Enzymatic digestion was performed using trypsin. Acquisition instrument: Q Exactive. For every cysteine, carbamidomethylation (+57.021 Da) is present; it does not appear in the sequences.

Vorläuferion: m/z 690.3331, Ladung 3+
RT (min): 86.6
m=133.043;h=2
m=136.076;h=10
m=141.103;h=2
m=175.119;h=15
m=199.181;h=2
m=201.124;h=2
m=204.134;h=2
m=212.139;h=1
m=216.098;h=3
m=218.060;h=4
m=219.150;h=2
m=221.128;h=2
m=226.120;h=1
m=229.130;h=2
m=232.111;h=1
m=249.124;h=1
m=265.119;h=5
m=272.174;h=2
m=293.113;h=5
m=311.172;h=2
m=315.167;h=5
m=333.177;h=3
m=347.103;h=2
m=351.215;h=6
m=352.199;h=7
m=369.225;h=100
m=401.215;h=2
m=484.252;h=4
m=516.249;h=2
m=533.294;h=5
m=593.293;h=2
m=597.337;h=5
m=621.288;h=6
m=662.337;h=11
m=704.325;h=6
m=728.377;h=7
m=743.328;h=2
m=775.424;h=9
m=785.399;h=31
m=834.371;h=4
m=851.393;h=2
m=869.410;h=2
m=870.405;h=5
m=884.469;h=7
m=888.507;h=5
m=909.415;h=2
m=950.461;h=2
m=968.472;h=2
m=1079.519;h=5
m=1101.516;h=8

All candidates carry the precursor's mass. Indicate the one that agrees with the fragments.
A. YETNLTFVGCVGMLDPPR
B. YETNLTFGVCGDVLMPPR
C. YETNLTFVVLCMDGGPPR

YETNLTFVGCVGMLDPPR, choice A. Series b and y, matched ions: 13 for A, 7 for B and 8 for C.

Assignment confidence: confident, 99%
Labelled peaks: 175.12 = y1+ +R; 272.17 = y2+ +P; 369.23 = y3+ +P; 484.25 = y4+ +D; 597.34 = y5+ +L; 728.38 = y6+ +M; 785.40 = y7+ +G; 884.47 = y8+ +V; 1101.52 = y10+ +GC; 293.11 = b2+ +YE; 621.29 = b5+ +TNL; 869.41 = b7+ +TF; 968.47 = b8+ +V; 351.22 = y3-H2O+; 352.20 = y3-NH3+; 704.33 = b6-H2O+; 851.39 = b7-H2O+; 950.46 = b8-H2O+; 265.12 = a2+; 593.29 = a5+; 216.10 = int(TN); 218.06 = int(GC); 221.13 = int(TF-CO); 249.12 = int(TF); 133.04 = C(cam) immonium; 136.08 = Y immonium